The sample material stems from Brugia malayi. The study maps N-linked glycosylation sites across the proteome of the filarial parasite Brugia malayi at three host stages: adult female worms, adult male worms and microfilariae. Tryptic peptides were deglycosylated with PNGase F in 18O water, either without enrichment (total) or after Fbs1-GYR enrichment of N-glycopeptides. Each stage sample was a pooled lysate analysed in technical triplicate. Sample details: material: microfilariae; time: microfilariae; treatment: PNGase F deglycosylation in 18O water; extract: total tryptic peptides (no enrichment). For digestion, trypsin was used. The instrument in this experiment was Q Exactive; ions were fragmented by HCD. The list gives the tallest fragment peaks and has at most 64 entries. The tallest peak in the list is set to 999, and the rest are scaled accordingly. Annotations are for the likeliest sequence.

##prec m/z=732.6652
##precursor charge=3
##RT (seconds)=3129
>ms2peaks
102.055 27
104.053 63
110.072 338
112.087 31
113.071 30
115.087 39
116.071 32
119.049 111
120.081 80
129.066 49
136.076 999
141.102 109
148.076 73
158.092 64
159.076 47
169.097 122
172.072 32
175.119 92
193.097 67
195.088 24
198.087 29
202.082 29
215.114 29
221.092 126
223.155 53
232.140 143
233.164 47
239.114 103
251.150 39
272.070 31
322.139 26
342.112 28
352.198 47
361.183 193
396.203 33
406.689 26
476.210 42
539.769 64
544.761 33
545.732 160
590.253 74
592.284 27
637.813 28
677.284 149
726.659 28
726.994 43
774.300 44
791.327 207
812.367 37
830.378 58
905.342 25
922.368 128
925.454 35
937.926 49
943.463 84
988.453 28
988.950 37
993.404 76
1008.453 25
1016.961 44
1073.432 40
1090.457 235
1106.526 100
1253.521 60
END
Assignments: y1 +R at 175.119, y2 +G at 232.140, y3 +E at 361.183, y4 +D at 476.210, y5 +N at 590.253, y6 +S at 677.284, y7 +N at 791.327, y8 +M at 922.368, y9 +A at 993.404, y10 +P at 1090.457, y10(2+) at 545.732, y11 +Y at 1253.521, y17(2+) at 937.926, y18(2+) +T at 988.453, y19(2+) +G at 1016.961, b2 +YG at 221.092, b3 +T at 322.139, b8 at 830.378, b9 +I at 943.463, b10 +Y at 1106.526, b12(2+) +PA at 637.813, y1-NH3 at 158.092, y2-NH3 at 215.114, y7-NH3 at 774.300, y8-NH3 at 905.342, y10-NH3 at 1073.432, y19-NH3(2+) at 1008.453, b8-H2O at 812.367, b8-H2O(2+) at 406.689, b9-H2O at 925.454, b10-H2O(2+) at 544.761, a2 at 193.097, precursor-H2O(3+) at 726.659, precursor-NH3(3+) at 726.994, internal-PA-CO at 141.102, internal-GT at 159.076, internal-PA at 169.097, internal-GN at 172.072, internal-NS at 202.082, internal-HI-CO at 223.155, internal-TH at 239.114, internal-HI at 251.150, internal-THI at 352.198, imm(E) at 102.055, imm(M) at 104.053, imm(H) at 110.072, imm(R-NH3) at 112.087, imm(Y) at 136.076, y18(2+)+i at 988.950
Likeliest peptide: YGTGNVTHIYPAMNSNDEGR
Match probability: 99%
Molecular formula: C92H138N28O33S | Matched intensity: 87% | Backbone bonds with an ion: 15 of 19 | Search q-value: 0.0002 | Observed mass: 2194.974 Da